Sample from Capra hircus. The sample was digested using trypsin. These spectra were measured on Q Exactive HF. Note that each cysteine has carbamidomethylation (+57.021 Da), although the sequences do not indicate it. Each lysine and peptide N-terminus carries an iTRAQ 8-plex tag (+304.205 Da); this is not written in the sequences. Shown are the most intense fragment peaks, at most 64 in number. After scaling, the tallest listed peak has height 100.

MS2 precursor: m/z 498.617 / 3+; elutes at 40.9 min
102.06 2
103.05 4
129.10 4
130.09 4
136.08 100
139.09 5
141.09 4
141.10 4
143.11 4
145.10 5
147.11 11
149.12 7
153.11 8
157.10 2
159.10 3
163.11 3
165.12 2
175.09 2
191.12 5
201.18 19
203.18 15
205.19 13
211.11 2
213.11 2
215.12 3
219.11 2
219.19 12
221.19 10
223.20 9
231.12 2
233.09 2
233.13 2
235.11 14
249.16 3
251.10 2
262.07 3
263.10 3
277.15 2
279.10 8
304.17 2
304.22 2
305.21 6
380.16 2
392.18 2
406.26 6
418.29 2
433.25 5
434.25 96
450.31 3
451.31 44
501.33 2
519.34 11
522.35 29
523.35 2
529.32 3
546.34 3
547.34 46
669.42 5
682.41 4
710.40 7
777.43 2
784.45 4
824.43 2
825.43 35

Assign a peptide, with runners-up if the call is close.
- ELYDFAK (confidence 99%)

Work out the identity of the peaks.
Imm-Y at 136.08, b1 at 434.25, b2 at 547.34, y1 at 451.31, b4 at 825.43, y2 at 522.35, int. DF-CO at 235.11, a2 at 519.34, int. YD at 279.10, b3 at 710.40, a1 at 406.26, cleaved tag at 305.21, y3 at 669.42, a3 at 682.41, y4 at 784.45, b2-H2O at 529.32, int. LY-CO at 249.16, int. DF at 263.10, int. LYD at 392.18, int. YD-CO at 251.10, Imm-E at 102.06, int. LY at 277.15

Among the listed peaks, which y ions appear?
y1, y2, y3 and y4.

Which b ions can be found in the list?
b1, b2, b3 and b4.